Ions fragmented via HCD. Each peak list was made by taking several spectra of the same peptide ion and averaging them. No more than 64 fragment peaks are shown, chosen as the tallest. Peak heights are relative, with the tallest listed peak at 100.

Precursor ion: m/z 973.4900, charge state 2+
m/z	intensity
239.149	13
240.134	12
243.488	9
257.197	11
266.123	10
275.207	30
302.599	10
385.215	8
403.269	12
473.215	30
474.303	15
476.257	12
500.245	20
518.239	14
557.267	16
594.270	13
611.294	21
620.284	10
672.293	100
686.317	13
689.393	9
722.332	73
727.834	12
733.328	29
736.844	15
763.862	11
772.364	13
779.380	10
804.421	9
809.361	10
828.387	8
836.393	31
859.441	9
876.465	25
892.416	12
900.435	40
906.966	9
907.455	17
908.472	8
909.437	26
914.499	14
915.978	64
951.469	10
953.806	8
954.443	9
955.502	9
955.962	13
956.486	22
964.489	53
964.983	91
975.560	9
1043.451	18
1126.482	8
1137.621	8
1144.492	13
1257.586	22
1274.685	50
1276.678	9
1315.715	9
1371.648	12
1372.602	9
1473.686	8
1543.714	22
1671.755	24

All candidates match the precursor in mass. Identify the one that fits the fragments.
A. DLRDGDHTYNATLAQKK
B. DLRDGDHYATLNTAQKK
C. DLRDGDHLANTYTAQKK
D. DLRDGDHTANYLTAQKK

Option: B; peptide: DLRDGDHYATLNTAQKK. Count of matched b and y ions: 19 for A, 24 for B, 20 for C and 20 for D.

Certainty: 0.99
Labelled peaks: y2-H2O (257.197), y2 (275.207), b3 (385.215), y3 (403.269), int(HYAT) (473.215), y4 (474.303), b4 (500.245), b5 (557.267), b11-H2O²⁺ (620.284), b6 (672.293), b12²⁺ (686.317), y6 (689.393), b13-H2O²⁺ (727.834), b13²⁺ (736.844), b14²⁺ (772.364), b7 (809.361), b15²⁺ (836.393), y15²⁺ (859.441), b16²⁺ (900.435), y16-H2O²⁺ (906.966), y16-NH3²⁺ (907.455), y16²⁺ (915.978), parent-H2O²⁺ (964.489), parent-NH3²⁺ (964.983), b9 (1043.451), b10-H2O (1126.482), y10 (1137.621), b10 (1144.492), b11 (1257.586), y11 (1274.685), b12 (1371.648), b14 (1543.714), b15 (1671.755)